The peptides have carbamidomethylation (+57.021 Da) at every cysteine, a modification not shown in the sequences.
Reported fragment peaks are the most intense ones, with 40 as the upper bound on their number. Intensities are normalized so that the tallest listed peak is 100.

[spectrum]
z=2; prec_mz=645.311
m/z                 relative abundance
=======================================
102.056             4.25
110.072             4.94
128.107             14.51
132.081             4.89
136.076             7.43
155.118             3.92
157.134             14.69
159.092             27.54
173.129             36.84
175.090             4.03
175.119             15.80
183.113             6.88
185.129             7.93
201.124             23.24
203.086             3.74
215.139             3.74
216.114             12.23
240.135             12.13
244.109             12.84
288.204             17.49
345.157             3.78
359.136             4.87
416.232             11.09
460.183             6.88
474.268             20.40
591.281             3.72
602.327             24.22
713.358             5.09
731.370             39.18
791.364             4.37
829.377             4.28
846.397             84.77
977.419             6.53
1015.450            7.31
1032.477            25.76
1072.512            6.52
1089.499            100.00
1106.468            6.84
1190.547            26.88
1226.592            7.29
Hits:
* VTGWDEQGEIR (almost certain, 99%)
Chemical formula: C55H84N16O20
Theoretical neutral mass: 1288.6048 Da
Explained intensity: 82%
Precursor neutral mass: 1288.607 Da
Residues whose order the peaks leave open: G8-E9
Peaks accounted for:
102.056 immonium E
159.092 immonium W
173.129 a2
175.119 y1
183.113 b2-H2O
201.124 b2
216.114 int(GW-CO)
240.135 b3-H2O
244.109 int(GW)
288.204 y2
345.157 int(TGW)
359.136 int(GWD)
460.183 int(TGWD)
474.268 y4
602.327 y5
713.358 y6-H2O
731.370 y6
829.377 y7-NH3
846.397 y7
1015.450 y8-NH3
1032.477 y8
1089.499 y9
1190.547 y10

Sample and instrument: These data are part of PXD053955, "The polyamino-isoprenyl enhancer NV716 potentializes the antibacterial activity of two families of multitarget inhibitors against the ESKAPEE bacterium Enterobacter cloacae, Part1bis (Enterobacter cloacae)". The sample is from Enterobacter cloacae. Conditions of this sample: strain: ATCC 23355; material: cell lysate; extract: streptavidin enrichment of click-labelled proteins. The enzyme used for digestion was trypsin. Instrument for these spectra: Q Exactive Plus. Charge deconvolution was applied to those fragments whose charge was readable.